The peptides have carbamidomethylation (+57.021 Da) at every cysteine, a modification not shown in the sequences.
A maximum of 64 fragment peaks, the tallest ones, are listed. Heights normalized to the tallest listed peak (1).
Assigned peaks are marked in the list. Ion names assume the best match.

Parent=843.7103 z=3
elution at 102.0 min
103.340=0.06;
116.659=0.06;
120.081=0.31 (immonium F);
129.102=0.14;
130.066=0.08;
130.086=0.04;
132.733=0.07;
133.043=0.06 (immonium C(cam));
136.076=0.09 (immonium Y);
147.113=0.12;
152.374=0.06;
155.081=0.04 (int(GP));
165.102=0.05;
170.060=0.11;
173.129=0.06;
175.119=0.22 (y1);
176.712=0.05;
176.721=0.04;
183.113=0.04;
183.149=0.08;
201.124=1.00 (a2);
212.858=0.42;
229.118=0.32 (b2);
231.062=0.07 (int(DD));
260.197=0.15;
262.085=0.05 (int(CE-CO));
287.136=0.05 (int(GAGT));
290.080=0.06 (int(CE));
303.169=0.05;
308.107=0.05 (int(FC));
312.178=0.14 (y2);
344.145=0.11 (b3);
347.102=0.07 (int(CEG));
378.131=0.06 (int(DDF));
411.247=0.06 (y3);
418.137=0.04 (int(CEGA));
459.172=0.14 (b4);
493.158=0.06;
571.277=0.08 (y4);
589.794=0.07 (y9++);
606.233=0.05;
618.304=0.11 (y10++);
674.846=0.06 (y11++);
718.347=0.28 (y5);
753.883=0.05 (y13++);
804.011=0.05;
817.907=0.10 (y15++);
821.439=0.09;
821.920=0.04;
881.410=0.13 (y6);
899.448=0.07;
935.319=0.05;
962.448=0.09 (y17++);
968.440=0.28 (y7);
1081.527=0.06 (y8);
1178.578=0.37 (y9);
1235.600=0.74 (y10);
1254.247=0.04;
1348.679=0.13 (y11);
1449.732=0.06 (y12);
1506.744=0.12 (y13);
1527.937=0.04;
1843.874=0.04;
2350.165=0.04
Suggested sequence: DIDDFCEGAGTIGPLSYFCVHR
ID confidence: high
Calculated monoisotopic mass: 2528.1100 Da; Mass error: -0.4 ppm

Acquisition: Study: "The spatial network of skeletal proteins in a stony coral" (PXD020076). Sample from Stylophora pistillata. Recorded for this sample: material: skeleton (cleaned skeletal powder); treatment: BS3 cross-linking; extract: EDTA-soluble skeletal organic matrix. Proteolysis: trypsin. Instrument used: Q Exactive HF.